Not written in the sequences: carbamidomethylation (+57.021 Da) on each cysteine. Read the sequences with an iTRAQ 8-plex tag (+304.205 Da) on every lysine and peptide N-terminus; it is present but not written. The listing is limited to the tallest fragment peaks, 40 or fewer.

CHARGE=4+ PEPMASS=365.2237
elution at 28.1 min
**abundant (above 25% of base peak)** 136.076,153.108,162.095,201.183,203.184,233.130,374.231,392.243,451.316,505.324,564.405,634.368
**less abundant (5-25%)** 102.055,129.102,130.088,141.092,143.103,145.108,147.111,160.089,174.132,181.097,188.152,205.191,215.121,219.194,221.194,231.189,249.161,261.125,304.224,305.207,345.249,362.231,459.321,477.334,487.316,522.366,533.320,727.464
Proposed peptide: SIEPYLK
ID confidence: 0.99
Runners-up: -
Molecular formula: C54[13C]14H112N14[15N]2O18
Bonds covered: 6 of 6
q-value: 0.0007
Protein match: Succinate dehydrogenase [ubiquinone] iron-sulfur subunit, mitochondrial (Sdhb, Q9CQA3)
Protein positions: 154-160
Precursor neutral mass: 1456.866 Da
Order taken from the database: none
Ions assigned: 392.243: b1; 136.076: imm Y; 451.316: y1; 564.405: y2; 505.324: b2; 634.368: b3; 727.464: y3; 487.316: b2-18; 102.055: imm E; 477.334: a2

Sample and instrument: Sample source (organism): Mus musculus. The sample: material: cultured fibroblast cells; time: 24 h treatment; medium: DMEM with 10% fetal bovine serum; mixed in run: normal NIH-3T3 and Ras-transformed NIH-3T3 cells treated with vehicle (DMSO), geldanamycin, PU-H71 or pochoxime A. Peptides were produced with trypsin as the protease. The measurements were made on TripleTOF 5600.